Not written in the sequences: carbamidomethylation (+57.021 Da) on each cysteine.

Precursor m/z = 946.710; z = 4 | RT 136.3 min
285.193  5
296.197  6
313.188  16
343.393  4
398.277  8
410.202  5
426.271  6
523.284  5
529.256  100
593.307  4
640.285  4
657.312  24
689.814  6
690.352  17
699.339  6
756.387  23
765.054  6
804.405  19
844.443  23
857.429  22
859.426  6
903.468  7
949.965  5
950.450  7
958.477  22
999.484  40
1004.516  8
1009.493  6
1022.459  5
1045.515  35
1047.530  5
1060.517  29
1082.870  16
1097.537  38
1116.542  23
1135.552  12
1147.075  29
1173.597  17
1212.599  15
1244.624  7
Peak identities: 529.256 y4, 657.312 y5 +Q, 756.387 y6 +V, 857.429 y7 +T, 958.477 y8 +T, 1045.515 y9 +S, 1116.542 y10 +A, 999.484 b20^2+, 1097.537 b22^2+ +PV, 1147.075 b23^2+ +V, 765.054 b23^3+, 1212.599 b24^2+ +M, 640.285 y5-17, 296.197 internal VPV
Hits:
#1 GAGFGFPGHTEYLAHLAGDVPVVMMLASTTVQPPCR | 0.90
Elemental formula: C169H259N45O48S3
Matched intensity: 60%
Cleavages seen: 11 of 35
Protein's organism: Paracoccus denitrificans
Stretches of unproven order: G1-V20, P21-V22, M25-L26, P33-R36

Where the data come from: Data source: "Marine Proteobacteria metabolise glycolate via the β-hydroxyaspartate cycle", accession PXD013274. Organism(s): Paracoccus denitrificans PD1222. Experimental condition: strain: PD1222; material: cells; time: mid-exponential phase; extract: SDS lysate, tryptic peptides (SP3). Protein digestion was performed with trypsin. Instrument for these spectra: Q Exactive.